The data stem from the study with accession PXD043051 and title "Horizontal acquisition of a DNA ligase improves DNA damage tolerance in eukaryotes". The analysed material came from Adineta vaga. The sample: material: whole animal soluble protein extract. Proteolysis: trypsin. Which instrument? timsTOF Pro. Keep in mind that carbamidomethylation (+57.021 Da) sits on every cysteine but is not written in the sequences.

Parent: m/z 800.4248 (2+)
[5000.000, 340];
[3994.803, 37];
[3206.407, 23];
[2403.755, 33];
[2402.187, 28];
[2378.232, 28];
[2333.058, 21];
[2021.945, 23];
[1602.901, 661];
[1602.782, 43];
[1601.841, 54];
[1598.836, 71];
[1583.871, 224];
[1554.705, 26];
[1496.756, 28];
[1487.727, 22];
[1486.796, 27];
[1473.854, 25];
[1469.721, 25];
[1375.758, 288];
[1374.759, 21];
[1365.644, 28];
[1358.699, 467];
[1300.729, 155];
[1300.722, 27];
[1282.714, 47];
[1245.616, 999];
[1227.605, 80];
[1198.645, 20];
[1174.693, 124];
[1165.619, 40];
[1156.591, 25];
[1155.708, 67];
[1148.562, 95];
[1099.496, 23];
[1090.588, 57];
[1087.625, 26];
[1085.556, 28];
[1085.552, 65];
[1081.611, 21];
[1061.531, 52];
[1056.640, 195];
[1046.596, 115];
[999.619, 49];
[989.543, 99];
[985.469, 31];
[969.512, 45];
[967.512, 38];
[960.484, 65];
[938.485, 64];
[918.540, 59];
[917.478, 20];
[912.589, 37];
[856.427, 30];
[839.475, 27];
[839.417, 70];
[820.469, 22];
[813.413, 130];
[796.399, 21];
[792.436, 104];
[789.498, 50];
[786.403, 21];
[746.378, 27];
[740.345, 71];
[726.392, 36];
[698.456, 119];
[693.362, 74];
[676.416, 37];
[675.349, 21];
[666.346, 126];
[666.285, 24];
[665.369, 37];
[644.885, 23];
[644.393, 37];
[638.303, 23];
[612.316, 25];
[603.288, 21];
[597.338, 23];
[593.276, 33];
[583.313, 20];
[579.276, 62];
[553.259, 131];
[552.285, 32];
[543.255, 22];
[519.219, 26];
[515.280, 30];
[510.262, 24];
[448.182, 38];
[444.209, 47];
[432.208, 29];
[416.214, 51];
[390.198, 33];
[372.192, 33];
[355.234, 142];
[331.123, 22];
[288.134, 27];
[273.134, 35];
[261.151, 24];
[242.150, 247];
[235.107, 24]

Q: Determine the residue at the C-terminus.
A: Lysine (K)

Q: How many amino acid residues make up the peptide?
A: The peptide is 13 residues long.

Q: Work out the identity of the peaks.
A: 390.198 is y3 +ENK | 553.259 is y4 +Y | 666.346 is y5 +L | 813.413 is y6 +F | 960.484 is y7 +F | 1061.531 is y8 +T | 1148.562 is y9 +S | 1245.616 is y10 +P | 1358.699 is y11 +L | 242.150 is b2 +LQ | 355.234 is b3 +L | 372.192 is y3-H2O | 1227.605 is y10-H2O | 1469.721 is y12-NH3 | 917.478 is b8-NH3 | 693.362 is int PSTFFL

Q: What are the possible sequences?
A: LQLPSTFFLYENK - almost certain

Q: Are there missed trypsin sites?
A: None present.